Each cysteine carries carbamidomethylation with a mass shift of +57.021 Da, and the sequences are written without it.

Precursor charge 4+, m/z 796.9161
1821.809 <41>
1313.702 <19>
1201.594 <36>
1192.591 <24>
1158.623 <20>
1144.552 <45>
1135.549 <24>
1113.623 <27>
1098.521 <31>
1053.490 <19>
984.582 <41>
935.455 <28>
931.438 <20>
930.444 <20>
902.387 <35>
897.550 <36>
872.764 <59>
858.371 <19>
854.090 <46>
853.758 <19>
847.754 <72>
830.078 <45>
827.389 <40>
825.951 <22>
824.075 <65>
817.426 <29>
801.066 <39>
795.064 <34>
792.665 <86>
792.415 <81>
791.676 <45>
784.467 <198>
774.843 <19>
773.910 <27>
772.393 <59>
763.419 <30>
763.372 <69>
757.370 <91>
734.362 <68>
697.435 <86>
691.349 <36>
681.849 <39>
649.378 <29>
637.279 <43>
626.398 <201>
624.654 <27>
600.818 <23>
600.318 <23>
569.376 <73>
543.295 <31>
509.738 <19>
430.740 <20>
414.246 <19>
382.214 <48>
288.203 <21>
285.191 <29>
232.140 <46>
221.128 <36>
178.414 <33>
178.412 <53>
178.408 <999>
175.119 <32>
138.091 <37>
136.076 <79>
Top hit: RLEIHGGPPQNYIASHTAEESLSAGPAILR 99%
Modifications: none | Elemental formula: C139H222N42O44 | Theoretical neutral mass: 3183.6425 Da | Mass error: -2.3 ppm | Protein match: DmX-like protein 1 (DMXL1, Q9Y485) | Residues: 2540-2569 | Organism: Homo sapiens | Neutral mass: 3183.635 Da | Order not shown by the fragments: R1-H5, P9-Q10, I13-A14, H16-T17, A18-E19, P26-I28
Peak identities: immonium Y (136.076); y1 (175.119); y5^2 (285.191); y2 (288.203); b7^2 (382.214); b8^2 (430.740); b10^2 (543.295); y5 (569.376); b11^2 (600.318); b11^2 13C (600.818); b17^3 (624.654); y6 (626.398); b5 (649.378); b12^2 (681.849); b19^3 (691.349); y7 (697.435); b20^3 (734.362); b21^3 (763.372); b7 (763.419); b14^2 (773.910); y8 (784.467); precursor-H2O^4 (792.415); precursor-NH3^4 (792.665); b22^3 (801.066); b15^2 (817.426); b23^3 (830.078); b24^3 (853.758); b24^3 13C (854.090); b25^3 (872.764); y9 (897.550); y10 (984.582); y11 (1113.623); b21-H2O^2 (1135.549); b21^2 (1144.552); b22-NH3^2 (1192.591); y13 (1313.702)

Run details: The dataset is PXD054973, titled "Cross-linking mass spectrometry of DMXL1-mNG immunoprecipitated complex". Sample from Homo sapiens. Sample details: strain: U2OS; material: cells; genotype: DMXL1-mNeonGreen tagged; extract: anti-mNeonGreen immunoprecipitate, DSSO cross-linked peptides. Proteolytic enzyme: trypsin. How were the spectra acquired? On Orbitrap Fusion Lumos, using HCD.